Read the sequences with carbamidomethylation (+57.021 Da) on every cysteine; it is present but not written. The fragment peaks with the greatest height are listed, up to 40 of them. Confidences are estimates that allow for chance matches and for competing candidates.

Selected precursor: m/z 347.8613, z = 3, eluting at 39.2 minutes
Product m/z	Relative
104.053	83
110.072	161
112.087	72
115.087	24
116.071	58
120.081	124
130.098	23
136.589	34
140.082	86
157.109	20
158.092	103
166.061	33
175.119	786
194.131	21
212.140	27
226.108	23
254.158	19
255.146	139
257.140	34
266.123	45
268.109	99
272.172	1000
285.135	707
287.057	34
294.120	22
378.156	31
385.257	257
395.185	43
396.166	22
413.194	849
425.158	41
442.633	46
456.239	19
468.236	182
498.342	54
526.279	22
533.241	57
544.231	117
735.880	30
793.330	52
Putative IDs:
- FHQMLLPR [0.99]
Molecular formula: C48H76N14O10S
Share of listed intensity explained: 83%
Bond coverage: 6 of 7
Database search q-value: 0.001
Measured neutral mass: 1040.562 Da
Termini: one end was not made by the enzyme
Order taken from the database: F1-H2
Labelled peaks:
* 175.119 = y1+
* 272.172 = y2+
* 136.589 = y2++
* 385.257 = y3+
* 498.342 = y4+
* 285.135 = b2+
* 413.194 = b3+
* 544.231 = b4+
* 157.109 = y1-H2O+
* 158.092 = y1-NH3+
* 255.146 = y2-NH3+
* 395.185 = b3-H2O+
* 396.166 = b3-NH3+
* 257.140 = a2+
* 266.123 = HQ internal
* 104.053 = imm(M)
* 110.072 = imm(H)
* 112.087 = imm(R-NH3)
* 120.081 = imm(F)

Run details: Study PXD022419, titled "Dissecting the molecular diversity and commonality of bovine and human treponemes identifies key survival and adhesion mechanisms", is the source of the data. Recorded for this sample: material: cell pellet. Protease for the digest: trypsin. Instrument: Q Exactive.